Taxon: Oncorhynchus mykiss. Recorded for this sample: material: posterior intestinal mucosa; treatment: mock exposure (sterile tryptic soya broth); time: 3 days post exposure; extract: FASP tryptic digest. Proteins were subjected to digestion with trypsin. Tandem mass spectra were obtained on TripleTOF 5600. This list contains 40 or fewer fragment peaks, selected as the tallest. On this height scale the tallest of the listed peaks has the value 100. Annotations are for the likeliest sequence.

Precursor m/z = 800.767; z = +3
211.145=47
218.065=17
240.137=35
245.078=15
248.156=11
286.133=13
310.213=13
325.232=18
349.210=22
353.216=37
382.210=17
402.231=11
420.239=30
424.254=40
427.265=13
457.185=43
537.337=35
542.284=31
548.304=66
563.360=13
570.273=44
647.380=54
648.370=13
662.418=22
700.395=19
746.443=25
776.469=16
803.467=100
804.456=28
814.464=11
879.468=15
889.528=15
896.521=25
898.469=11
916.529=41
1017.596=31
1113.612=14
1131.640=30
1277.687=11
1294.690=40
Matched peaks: 211.145 internal LP, 248.156 y2, 310.213 internal PLV, 349.210 y3, 353.216 internal PAAL, 402.231 y9(2+), 420.239 y4, 424.254 internal PLVN, 457.185 b5, 537.337 internal PLVNI, 548.304 y6, 570.273 b6, 647.380 y7, 746.443 y8, 803.467 y9, 879.468 b9, 916.529 y10, 1017.596 y11, 1113.612 y12-H2O, 1131.640 y12, 1277.687 y13-NH3, 1294.690 y13
Proposed sequence: GC[+57.0215]PAALPLVNIYNTLGVVGAATTK
Reliability: secure
Monoisotopic mass: 2399.2883 Da
Intensity explained: 70%
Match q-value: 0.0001
Observed mass: 2399.279 Da